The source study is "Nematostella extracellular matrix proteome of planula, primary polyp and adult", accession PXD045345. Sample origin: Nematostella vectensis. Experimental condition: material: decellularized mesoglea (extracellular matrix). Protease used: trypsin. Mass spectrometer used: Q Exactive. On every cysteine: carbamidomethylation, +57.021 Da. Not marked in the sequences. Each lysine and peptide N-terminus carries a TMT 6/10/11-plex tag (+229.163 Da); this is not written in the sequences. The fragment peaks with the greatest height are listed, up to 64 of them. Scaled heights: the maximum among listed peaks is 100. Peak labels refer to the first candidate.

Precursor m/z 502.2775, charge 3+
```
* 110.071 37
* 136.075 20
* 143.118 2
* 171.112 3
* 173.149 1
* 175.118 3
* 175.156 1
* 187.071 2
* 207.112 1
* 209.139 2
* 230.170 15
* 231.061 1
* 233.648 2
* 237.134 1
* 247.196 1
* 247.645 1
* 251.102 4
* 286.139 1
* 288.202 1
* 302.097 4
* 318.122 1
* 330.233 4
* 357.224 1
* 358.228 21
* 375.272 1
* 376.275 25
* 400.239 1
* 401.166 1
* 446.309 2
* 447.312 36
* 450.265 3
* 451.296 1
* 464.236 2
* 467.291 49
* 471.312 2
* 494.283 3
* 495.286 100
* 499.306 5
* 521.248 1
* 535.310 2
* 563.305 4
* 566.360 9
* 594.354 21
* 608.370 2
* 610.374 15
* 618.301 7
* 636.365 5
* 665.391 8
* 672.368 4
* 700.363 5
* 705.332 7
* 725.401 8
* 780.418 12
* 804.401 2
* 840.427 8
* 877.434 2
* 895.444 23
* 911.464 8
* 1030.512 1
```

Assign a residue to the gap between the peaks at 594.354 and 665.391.
The interval measures 71.037 and matches alanine (A), residue mass 71.037.

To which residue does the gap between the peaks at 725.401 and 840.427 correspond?
The gap equals 115.026 and corresponds to aspartate (D), which has a residue mass of 115.027.

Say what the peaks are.
376.275 -> y1, 447.312 -> y2, 610.374 -> y3, 725.401 -> y4, 840.427 -> y5, 911.464 -> y6, 358.228 -> b1, 495.286 -> b2, 594.354 -> b3, 665.391 -> b4, 780.418 -> b5, 895.444 -> b6, 877.434 -> b6-H2O, 521.248 -> b7-NH3²⁺, 330.233 -> a1, 467.291 -> a2, 566.360 -> a3, 143.118 -> internal VA-CO, 171.112 -> internal VA, 187.071 -> internal AD, 209.139 -> internal HV-CO, 231.061 -> internal DD, 237.134 -> internal HV, 286.139 -> internal VAD, 302.097 -> internal ADD, 401.166 -> internal VADD, 110.071 -> imm. H, 136.075 -> imm. Y, 230.170 -> whole tag

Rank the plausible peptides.
QHVADDYAK (0.99)